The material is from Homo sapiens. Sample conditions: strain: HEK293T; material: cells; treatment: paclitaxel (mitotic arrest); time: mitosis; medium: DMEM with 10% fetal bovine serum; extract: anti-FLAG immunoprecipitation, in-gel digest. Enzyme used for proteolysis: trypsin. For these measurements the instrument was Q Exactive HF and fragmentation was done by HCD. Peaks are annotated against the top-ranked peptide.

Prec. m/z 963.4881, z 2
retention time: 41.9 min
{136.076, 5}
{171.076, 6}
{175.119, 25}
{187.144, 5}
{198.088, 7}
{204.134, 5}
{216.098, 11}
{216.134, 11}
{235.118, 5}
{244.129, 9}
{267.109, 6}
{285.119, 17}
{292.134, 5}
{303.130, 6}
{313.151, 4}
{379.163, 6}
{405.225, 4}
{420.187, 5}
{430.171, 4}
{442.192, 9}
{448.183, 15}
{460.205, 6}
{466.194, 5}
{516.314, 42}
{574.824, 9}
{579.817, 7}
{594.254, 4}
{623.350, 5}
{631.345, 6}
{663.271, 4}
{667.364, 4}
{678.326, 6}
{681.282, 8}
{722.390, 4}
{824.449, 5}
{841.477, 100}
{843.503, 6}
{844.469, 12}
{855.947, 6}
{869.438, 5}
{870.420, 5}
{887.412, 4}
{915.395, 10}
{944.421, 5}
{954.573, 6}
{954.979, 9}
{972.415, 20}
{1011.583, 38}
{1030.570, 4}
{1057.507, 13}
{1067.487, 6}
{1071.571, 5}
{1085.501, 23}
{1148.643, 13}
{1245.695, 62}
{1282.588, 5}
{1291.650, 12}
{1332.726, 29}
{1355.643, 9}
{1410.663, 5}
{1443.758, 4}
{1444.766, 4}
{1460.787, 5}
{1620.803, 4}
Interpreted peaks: 175.119 = y1 +R, 516.314 = y4 +LLD, 631.345 = y5 +D, 841.477 = y7 +PI, 1011.583 = y9 +GI, 1148.643 = y10 +H, 574.824 = y10(2+), 1245.695 = y11 +P, 623.350 = y11(2+), 1332.726 = y12 +S, 1460.787 = y13 +Q, 855.947 = y15(2+) +SY, 216.098 = b2 +[+57.0215]-GT, 303.130 = b3 +S, 466.194 = b4 +Y, 594.254 = b5 +Q, 681.282 = b6 +S, 915.395 = b8 +PH, 972.415 = b9 +G, 1085.501 = b10 +I, 1410.663 = b13 +PID, 824.449 = y7-NH3, 1443.758 = y13-NH3, 722.390 = y13-NH3(2+), 198.088 = b2-H2O, 285.119 = b3-H2O, 448.183 = b4-H2O, 663.271 = b6-H2O, 1067.487 = b10-H2O, 944.421 = a9, 1057.507 = a10, 954.979 = precursor-NH3(2+), 235.118 = internal PH, 313.151 = internal QSP, 379.163 = internal SYQ, 405.225 = internal PHGI, 667.364 = internal PIDLLD, 136.076 = immonium Y, 1444.766 = y13-NH3 iso1
Proposed sequence: [+57.0215]-GTSYQSPHGIPIDLLDR
Match probability: 0.70
Neutral mass: 1924.962 Da